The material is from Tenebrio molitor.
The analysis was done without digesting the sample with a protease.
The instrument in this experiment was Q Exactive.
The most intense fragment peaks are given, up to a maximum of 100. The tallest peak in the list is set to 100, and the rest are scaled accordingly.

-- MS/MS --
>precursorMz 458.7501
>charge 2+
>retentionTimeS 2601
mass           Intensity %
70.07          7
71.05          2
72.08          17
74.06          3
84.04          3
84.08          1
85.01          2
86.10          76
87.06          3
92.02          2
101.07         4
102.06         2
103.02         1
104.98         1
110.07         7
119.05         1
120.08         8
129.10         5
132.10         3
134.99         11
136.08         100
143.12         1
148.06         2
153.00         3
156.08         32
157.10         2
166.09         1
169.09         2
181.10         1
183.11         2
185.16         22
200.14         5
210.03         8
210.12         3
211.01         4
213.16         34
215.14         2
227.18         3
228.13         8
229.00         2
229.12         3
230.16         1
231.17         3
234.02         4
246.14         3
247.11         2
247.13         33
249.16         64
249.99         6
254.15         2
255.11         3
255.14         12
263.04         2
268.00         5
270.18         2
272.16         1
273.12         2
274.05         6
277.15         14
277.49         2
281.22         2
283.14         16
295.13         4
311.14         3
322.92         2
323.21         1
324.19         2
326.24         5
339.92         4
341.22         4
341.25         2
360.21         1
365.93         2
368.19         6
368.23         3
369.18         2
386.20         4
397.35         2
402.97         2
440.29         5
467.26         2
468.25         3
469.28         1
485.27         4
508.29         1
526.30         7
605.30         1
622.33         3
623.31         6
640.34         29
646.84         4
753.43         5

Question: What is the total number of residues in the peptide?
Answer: A total of 8 residues.

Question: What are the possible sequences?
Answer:
1) YLNGTLVH (confidence 99%)

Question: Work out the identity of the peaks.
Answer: 72.08 -> Imm-V; 74.06 -> Imm-T; 86.10 -> Imm-L/I; 87.06 -> Imm-N; 110.07 -> Imm-H; 136.08 -> Imm-Y; 156.08 -> y1+; 185.16 -> internal LV-CO; 200.14 -> internal LN-CO; 213.16 -> internal LV; 215.14 -> internal TL; 228.13 -> internal LN; 249.16 -> a2+; 254.15 -> internal GTL-H2O; 255.11 -> internal NGT-H2O; 255.14 -> y2+; 272.16 -> internal GTL; 273.12 -> internal NGT; 277.15 -> b2+; 368.23 -> y3+; 386.20 -> internal LNGT; 469.28 -> y4+; 508.29 -> y5-H2O+; 526.30 -> y5+; 622.33 -> y6-H2O+; 623.31 -> y6-NH3+; 640.34 -> y6+; 753.43 -> y7+